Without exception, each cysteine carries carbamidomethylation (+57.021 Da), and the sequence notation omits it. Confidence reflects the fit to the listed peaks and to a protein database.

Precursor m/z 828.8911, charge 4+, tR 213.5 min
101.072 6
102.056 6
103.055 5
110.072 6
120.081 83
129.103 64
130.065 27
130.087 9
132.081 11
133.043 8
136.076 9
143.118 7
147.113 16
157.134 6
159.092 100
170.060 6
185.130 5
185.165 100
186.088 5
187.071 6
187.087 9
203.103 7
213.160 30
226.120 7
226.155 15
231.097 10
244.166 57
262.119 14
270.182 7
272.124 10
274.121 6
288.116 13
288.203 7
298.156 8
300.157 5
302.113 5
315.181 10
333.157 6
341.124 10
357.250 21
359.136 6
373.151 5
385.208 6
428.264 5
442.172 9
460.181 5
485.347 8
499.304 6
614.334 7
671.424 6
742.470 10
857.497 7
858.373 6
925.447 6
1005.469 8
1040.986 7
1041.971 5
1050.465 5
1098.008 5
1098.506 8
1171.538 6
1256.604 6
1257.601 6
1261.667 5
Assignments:
imm. Q	101.072
imm. E	102.056
imm. F	120.081
y1-H2O	129.103
y1-NH3	130.087
imm. C(cam)	133.043
y1	147.113
imm. W	159.092
a2	185.165
internal-NA	186.088
internal-EG	187.071
internal-TE-CO	203.103
b2	213.160
y2-H2O	226.155
internal-TE	231.097
y2	244.166
internal-FN	262.119
b3	270.182
internal-VGD	272.124
internal-DW-CO	274.121
internal-EGL	300.157
internal-DW	302.113
internal-WK	315.181
internal-FNA	333.157
y3	357.250
internal-GDW	359.136
internal-DAW	373.151
b4	385.208
internal-WKL	428.264
internal-GDWT	460.181
y4	485.347
internal-AWKL	499.304
y5	671.424
y6	742.470
y7	857.497
y15^2	925.447
y16^2	1005.469
y17^2	1040.986
y18^2	1098.008
y18^2+i	1098.506
y19^2	1171.538
y21^2	1256.604
y10	1261.667
Matches:
- IVGDWTEGLFNACGCDKQEFQDAWKLPK [very high]
Molecular formula: C148H218N38O45S2; Calculated monoisotopic mass: 3311.5380 Da; Backbone bonds with an ion: 17 of 27; From protein: NADPH oxidase 2 (CYBB, P04839); Position in protein: 357-384; Taxon: Homo sapiens; Observed mass: 3311.535 Da; Order not shown by the fragments: I1-V2, W5-E7, G8-L9, G14-Q18, E19-Q21

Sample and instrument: This one is from Homo sapiens. Sample conditions: material: peripheral blood mononuclear cells; treatment: inflammatory stimulation; extract: cytoplasmic protein fraction; method: Q Exactive, shotgun LC-MS/MS. Proteins were digested with trypsin. The fragmentation method was HCD.